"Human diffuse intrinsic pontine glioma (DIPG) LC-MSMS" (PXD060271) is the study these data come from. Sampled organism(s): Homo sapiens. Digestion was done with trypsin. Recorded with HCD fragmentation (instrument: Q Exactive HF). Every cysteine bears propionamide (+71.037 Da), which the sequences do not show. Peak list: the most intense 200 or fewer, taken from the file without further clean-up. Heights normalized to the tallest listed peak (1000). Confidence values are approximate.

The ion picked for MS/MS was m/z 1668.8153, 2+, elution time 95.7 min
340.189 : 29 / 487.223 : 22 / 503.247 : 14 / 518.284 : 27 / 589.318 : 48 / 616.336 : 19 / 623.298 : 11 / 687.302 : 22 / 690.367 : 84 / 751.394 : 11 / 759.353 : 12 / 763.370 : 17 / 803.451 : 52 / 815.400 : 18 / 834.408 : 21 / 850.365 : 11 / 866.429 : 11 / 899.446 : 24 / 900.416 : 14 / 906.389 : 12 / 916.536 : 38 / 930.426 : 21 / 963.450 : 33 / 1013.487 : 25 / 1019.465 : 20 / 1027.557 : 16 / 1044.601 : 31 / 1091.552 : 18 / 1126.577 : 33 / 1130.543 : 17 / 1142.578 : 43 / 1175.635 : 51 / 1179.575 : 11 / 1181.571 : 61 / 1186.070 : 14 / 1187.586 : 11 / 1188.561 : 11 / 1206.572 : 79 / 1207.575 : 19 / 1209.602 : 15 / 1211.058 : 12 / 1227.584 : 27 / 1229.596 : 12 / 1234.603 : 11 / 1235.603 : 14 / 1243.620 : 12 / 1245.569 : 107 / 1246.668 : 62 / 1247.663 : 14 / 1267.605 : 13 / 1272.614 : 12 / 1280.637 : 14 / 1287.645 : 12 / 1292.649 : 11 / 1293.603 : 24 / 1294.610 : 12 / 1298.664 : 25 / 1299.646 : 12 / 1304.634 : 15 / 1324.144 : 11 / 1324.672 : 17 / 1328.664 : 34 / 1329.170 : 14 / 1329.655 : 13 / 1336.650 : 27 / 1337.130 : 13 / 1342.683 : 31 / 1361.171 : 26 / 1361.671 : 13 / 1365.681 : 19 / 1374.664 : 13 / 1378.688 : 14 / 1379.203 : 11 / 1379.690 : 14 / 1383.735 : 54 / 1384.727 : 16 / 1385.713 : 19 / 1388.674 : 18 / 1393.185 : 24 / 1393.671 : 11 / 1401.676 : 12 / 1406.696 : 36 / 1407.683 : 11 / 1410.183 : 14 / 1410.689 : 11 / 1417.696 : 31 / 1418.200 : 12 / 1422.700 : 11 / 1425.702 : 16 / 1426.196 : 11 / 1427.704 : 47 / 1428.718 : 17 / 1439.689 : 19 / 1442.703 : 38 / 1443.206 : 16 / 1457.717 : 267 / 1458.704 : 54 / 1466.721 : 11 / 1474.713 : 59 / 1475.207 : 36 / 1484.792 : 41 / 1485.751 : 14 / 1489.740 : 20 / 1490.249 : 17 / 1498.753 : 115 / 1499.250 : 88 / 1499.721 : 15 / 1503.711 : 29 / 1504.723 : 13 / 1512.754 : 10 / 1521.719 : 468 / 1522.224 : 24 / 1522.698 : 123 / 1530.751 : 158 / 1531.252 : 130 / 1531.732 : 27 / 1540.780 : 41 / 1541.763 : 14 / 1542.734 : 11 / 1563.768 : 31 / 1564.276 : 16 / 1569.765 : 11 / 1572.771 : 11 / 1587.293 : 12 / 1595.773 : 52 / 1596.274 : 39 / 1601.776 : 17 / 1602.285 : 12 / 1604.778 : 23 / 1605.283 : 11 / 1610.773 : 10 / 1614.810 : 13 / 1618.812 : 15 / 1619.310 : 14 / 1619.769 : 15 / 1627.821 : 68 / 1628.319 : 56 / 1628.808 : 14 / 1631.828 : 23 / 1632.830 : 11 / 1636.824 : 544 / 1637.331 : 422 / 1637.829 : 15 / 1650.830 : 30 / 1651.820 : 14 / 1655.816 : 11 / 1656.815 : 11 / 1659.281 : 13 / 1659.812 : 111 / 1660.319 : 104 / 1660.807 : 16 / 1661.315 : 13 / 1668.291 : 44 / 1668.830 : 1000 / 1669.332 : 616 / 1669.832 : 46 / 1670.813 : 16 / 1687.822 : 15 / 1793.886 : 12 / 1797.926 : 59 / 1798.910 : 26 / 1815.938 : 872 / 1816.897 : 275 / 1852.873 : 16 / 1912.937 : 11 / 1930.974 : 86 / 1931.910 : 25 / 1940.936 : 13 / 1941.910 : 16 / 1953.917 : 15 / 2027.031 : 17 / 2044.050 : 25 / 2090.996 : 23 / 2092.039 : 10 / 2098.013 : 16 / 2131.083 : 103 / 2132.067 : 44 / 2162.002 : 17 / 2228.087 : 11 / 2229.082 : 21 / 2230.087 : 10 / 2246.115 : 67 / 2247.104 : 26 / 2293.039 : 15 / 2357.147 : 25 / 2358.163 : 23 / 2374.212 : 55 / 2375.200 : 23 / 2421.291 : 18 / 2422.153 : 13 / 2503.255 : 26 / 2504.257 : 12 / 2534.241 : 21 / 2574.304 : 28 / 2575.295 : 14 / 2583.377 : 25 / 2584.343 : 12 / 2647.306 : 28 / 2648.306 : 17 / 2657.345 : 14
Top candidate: YLPELM[+15.9949]AEKDSLDPSFTHAMQLLTAEIEK - fairly confident
Elemental formula: C148H234N34O49S2 | Monoisotopic mass: 3335.6305 Da | Explained intensity: 76% | Bond coverage: 25 of 28 | Organism: Homo sapiens | Measured neutral mass: 3335.616 Da
Fragment matches: 1668.830 = p^2, 1815.938 = y16, 1669.332 = p^2 13C, 1636.824 = p-CH4SO^2, 1521.719 = b13, 1637.331 = p-CH4SO^2 13C, 1457.717 = b13-CH4SO, 1530.751 = y27^2, 1531.252 = y27^2 13C, 1498.753 = y27-CH4SO^2, 1659.812 = p-H2O^2, 1660.319 = p-H2O^2 13C, 2131.083 = y19, 1499.250 = y27-CH4SO^2 13C, 1930.974 = y17, 690.367 = y6, 1206.572 = b10, 2246.115 = y20, 1246.668 = y11, 1474.713 = b26^2, 1797.926 = y16-H2O, 2374.212 = y21, 1383.735 = y12, 803.451 = y7, 1595.773 = b28^2, 1175.635 = y10, 589.318 = y5, 1669.832 = p^2 13C2, 1142.578 = b10-CH4SO, 1484.792 = y13, 1596.274 = b28^2 13C, 916.536 = y8, 1475.207 = b26^2 13C, 1406.696 = b12, 963.450 = b8, 1044.601 = y9, 1417.696 = y25^2, 340.189 = internal LPE, 1503.711 = b13-H2O, 2647.306 = b23, 2574.304 = y23, 518.284 = y4, 2247.104 = y20 13C, 2503.255 = y22, 1361.171 = y24^2, 2357.147 = y21-NH3, 2044.050 = y18, 1293.603 = b11, 1631.828 = y14, 2375.200 = y21 13C, 2090.996 = b18, 2358.163 = y21-NH3 13C, 687.302 = internal PELM[+15.9949]AE, 487.223 = internal PELM[+15.9949], 2534.241 = b22, 834.408 = b7, 2229.082 = y20-NH3, 1365.681 = b24-H2O^2, 616.336 = b5, 1207.575 = b10 13C, 1385.713 = y25-CH4SO^2, 1091.552 = b9, 1388.674 = b12-H2O, 2027.031 = y18-NH3, 2648.306 = b23 13C, 2162.002 = b19, 1601.776 = b14-NH3, 763.370 = b6, 1384.727 = y12 13C, 1027.557 = y9-NH3, 2098.013 = b19-CH4SO, 1660.807 = p-H2O^2 13C2, 1852.873 = b16, 1687.822 = b15-H2O, 2293.039 = b20, 1637.829 = p-CH4SO^2 13C2, 1953.917 = b17, 1378.688 = a12, 1329.170 = y24-CH4SO^2, 503.247 = b4, 2575.295 = y23 13C, 1410.183 = b25^2, 1247.663 = y11 13C, 1379.690 = a12 13C, 1504.723 = b13-H2O 13C, 1267.605 = b22^2, 1361.671 = y24^2 13C, 1374.664 = b24^2, 1614.810 = y14-NH3, 1661.315 = p-H2O^2 13C3, 1401.676 = b25-NH3^2, 1418.200 = y25^2 13C, 1294.610 = b11 13C, 2504.257 = y22 13C, 1587.293 = y28^2, 1243.620 = y22-NH3^2, 1287.645 = y23^2, 1211.058 = b21^2, 1410.689 = b25^2 13C, 1324.144 = b23^2, 2228.087 = y20-H2O, 1188.561 = b10-H2O, 1187.586 = y21^2, 1912.937 = y17-H2O, 1632.830 = y14 13C, 2230.087 = y20-NH3 13C